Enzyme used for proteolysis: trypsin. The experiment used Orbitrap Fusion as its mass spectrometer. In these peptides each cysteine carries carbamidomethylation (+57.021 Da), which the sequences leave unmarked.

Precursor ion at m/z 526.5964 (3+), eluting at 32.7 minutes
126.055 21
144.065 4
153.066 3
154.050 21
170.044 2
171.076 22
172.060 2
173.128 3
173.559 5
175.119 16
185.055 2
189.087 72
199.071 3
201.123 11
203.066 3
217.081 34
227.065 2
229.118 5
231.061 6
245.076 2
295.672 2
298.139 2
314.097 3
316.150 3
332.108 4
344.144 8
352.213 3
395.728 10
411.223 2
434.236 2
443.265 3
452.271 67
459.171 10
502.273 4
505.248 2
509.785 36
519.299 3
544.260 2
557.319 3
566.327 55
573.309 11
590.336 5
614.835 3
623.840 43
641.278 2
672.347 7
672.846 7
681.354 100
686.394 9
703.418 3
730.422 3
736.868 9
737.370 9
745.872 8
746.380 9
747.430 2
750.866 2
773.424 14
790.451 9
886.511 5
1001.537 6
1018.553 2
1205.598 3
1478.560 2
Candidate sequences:
1) SEDDLDLSIASTRR | 75%
2) SEDDLDLSLASTRR | 25%
The sequence fits with Ile and with Leu.
Identified fragments for the first candidate: {"internal-LS-CO": 173.128, "y1": 175.119, "a2": 189.087, "b2-H2O": 199.071, "internal-LS": 201.123, "internal-DD-CO": 203.066, "b2": 217.081, "internal-ED-H2O": 227.065, "internal-DL": 229.118, "internal-DD": 231.061, "internal-ED": 245.076, "y5++": 295.672, "internal-DLS-H2O": 298.139, "b3-H2O": 314.097, "internal-DLS": 316.150, "b3": 332.108, "internal-DDL": 344.144, "y6++": 352.213, "y7++": 395.728, "y8-H2O++": 443.265, "y8++": 452.271, "internal-DDLD": 459.171, "y4-NH3": 502.273, "y9++": 509.785, "y4": 519.299, "y10-H2O++": 557.319, "y10++": 566.327, "y5-NH3": 573.309, "y5": 590.336, "y11-H2O++": 614.835, "y11++": 623.840, "y12-H2O++": 672.347, "y12-NH3++": 672.846, "y12++": 681.354, "y6-NH3": 686.394, "y6": 703.418, "y13-H2O++": 736.868, "y13-H2O++ isotope": 737.370, "y13++": 745.872, "y13++ isotope": 746.380, "y7-NH3": 773.424, "y7": 790.451, "y8-NH3": 886.511, "y9-NH3": 1001.537, "y9": 1018.553}